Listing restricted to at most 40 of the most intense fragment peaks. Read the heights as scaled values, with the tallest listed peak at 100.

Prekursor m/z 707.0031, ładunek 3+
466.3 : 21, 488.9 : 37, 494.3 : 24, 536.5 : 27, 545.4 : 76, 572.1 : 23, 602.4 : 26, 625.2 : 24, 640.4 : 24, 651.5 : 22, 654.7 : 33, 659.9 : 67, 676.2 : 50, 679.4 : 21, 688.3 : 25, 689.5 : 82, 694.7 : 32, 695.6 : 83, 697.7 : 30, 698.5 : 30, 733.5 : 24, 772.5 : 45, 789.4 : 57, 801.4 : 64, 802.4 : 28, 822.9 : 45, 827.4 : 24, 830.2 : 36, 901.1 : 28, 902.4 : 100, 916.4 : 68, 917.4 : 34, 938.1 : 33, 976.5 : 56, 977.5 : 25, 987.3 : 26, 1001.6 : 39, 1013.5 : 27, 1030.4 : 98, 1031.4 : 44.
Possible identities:
  NIKETFDQLNDGDYFTAK (confidence 99%)
Calculated mass: 2117.9906 Da
Matched intensity: 51%
Neutral mass: 2117.987 Da
Order not fixed by the main ion series: N1-F6, D7-Q8, D13-Y14, T16-A17
Fragment matches: 466.3 y4, 488.9 b8^2+, 536.5 b9-18^2+, 545.4 b9^2+, 572.1 y10^2+, 602.4 b10^2+, 659.9 b11^2+, 679.4 b12-18^2+, 688.3 b12^2+, 733.5 b6, 801.4 y7, 802.4 y7 13C, 827.4 b14^2+, 901.1 b15^2+, 916.4 y8, 917.4 y8 13C, 976.5 b8, 977.5 b8 13C, 987.3 b17^2+, 1030.4 y9, 1031.4 y9 13C

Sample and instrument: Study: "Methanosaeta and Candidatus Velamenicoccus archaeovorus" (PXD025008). Differential ultracentrifugation (10 000 S and 100 S), protein extraction, SDS-PAGE with 10 slices per lane, in-gel trypsin digestion, C18 ZipTip cleanup, Easy-nLC II nano-HPLC with LTQ Orbitrap Velos MS/MS. Sample details: run type: fraction series; organism: Methanosaeta and Candidatus Velamenicoccus archaeovorus (enrichment culture); material: cells; medium: methanogenic medium with limonene as carbon source; extract: 10 000 S pellet (10kS cells); fraction: gel slice 01. The peptides result from digestion with trypsin. Instrument: LTQ Orbitrap Velos, CID. Fragment masses are of low resolution, good to about 0.5 m/z.